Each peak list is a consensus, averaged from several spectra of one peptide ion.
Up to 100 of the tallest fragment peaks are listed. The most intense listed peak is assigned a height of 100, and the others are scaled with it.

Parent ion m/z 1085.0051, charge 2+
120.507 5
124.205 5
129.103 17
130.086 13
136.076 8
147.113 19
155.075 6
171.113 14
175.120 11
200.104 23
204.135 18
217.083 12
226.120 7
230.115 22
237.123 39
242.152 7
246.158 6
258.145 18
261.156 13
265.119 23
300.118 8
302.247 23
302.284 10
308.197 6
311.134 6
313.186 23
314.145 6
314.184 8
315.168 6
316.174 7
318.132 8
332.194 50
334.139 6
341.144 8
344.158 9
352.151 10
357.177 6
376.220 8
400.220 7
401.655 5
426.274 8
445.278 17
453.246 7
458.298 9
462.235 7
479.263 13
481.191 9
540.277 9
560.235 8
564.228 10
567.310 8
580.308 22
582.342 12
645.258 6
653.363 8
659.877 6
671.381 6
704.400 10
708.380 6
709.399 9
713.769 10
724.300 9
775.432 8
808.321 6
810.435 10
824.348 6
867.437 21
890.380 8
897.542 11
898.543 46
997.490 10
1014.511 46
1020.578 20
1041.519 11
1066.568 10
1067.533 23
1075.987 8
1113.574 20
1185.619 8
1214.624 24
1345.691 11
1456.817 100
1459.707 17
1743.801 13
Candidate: TYSETQNMTVFGNNHIANK
Confidence in the match: very strong, 99%
Calculated mass: 2167.9957 Da
Explained intensity: 40%
Bond coverage: 15 of 18
Fragment annotation:
147.113 y1
261.156 y2
332.194 y3
445.278 y4
582.342 y5
810.435 y7
867.437 y8
1014.511 y9
1113.574 y10
1214.624 y11
1345.691 y12
1459.707 y13
265.119 b2
352.151 b3
481.191 b4
824.348 b7
129.103 y1-H2O
130.086 y1-NH3
314.184 y3-H2O
315.168 y3-NH3
997.490 y9-NH3
334.139 b3-H2O
564.228 b5-H2O
237.123 a2
1075.987 parent-H2O(2+)
300.118 int(SET-H2O)
318.132 int(SET)
344.158 int(TQN)
136.076 Imm-Y

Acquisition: Sample origin: Escherichia coli. MS2 fragmentation method: HCD.